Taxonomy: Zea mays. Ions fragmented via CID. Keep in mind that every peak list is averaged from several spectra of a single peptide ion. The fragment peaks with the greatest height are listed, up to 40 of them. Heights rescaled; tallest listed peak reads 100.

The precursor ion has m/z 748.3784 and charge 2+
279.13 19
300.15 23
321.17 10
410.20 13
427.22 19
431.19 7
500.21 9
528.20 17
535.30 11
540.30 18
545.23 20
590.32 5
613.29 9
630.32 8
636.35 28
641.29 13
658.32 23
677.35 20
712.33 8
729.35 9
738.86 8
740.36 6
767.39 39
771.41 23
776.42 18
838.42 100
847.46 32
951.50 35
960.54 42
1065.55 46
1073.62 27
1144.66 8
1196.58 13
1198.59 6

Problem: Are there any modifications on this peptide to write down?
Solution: No, none to report.

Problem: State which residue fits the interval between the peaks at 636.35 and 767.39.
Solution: The spacing of 131.04 matches methionine (M), whose residue mass is 131.04.

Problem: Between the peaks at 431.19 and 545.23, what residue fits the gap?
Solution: The residue mass of asparagine (N) is 114.04, which matches the gap of 114.04.

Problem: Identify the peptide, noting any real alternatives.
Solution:
1) ADLMNIAMTTLSSK (0.99)

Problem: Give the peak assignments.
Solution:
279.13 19 n/a
300.15 23 b(3)
321.17 10 y(3)
410.20 13 n/a
427.22 19 n/a
431.19 7 b(4)
500.21 9 n/a
528.20 17 b(5)-NH3
535.30 11 y(5)
540.30 18 n/a
545.23 20 b(5)
590.32 5 n/a
613.29 9 n/a
630.32 8 a(6)
636.35 28 y(6)
641.29 13 b(6)-NH3
658.32 23 b(6)
677.35 20 n/a
712.33 8 b(7)-NH3
729.35 9 b(7)
738.86 8 n/a
740.36 6 n/a
767.39 39 y(7)
771.41 23 n/a
776.42 18 n/a
838.42 100 y(8)
847.46 32 n/a
951.50 35 y(9)
960.54 42 n/a
1065.55 46 y(10)
1073.62 27 n/a
1144.66 8 n/a
1196.58 13 y(11)
1198.59 6 n/a

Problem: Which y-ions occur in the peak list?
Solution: y3, y5, y6, y7, y8, y9, y10 and y11.

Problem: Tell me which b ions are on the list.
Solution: b3, b4, b5, b6 and b7.